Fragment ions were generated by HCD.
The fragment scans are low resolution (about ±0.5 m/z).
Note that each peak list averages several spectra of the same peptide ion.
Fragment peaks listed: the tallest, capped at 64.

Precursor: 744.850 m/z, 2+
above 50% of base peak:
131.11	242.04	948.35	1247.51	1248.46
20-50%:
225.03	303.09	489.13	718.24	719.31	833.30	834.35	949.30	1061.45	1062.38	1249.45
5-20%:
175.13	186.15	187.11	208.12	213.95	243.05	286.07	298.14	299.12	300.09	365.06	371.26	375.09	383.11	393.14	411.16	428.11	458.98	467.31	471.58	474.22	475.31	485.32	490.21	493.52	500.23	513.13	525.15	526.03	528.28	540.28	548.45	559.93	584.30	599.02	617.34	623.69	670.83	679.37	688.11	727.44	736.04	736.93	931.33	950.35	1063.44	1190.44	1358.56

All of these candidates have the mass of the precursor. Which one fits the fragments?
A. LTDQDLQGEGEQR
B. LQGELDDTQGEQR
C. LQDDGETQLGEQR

It's B: LQGELDDTQGEQR.

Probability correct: 99%
What each peak is:
  175.13 y1
  213.95 a2
  225.03 b2-NH3
  242.04 b2
  286.07 y2-NH3
  299.12 b3
  303.09 y2
  411.16 b4-NH3
  428.11 b4
  489.13 y4
  513.13 a5
  617.34 y5
  679.37 y12-H2O^2
  688.11 y12^2
  718.24 y6
  736.04 p-H2O^2
  833.30 y7
  834.35 y7 13C
  931.33 y8-NH3
  948.35 y8
  949.30 y8 13C
  1061.45 y9
  1062.38 y9 13C
  1190.44 y10
  1247.51 y11
  1248.46 y11 13C
  1358.56 y12-NH3